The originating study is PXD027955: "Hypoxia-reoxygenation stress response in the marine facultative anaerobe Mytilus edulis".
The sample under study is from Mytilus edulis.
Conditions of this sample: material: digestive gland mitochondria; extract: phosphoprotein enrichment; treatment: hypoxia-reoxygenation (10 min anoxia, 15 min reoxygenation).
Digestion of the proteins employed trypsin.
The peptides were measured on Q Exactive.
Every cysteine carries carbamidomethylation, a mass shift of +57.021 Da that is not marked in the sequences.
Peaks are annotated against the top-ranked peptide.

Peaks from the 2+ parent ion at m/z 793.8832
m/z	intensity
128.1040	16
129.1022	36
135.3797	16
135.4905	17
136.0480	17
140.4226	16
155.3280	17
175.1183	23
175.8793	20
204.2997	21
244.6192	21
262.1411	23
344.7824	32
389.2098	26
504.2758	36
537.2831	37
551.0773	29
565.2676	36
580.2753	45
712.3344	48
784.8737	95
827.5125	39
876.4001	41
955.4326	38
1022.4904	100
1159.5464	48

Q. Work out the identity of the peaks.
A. 262.1411 y2 +DK; 504.2758 y4 +NK; 1022.4904 y8; 1159.5464 y9 +H; 580.2753 y9^2+; 565.2676 b5; 712.3344 b6 +F; 955.4326 b8 +NE; 129.1022 y1-H2O; 784.8737 precursor-H2O^2+

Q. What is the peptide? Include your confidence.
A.
* EGIQHFNEQNKDK: 0.99

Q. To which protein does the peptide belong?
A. Flavin reductase like domain-containing protein (MEDL_34608, A0A8S3SWM5), residues 324 to 336.

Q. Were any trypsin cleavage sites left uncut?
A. It contains 1, located after K11.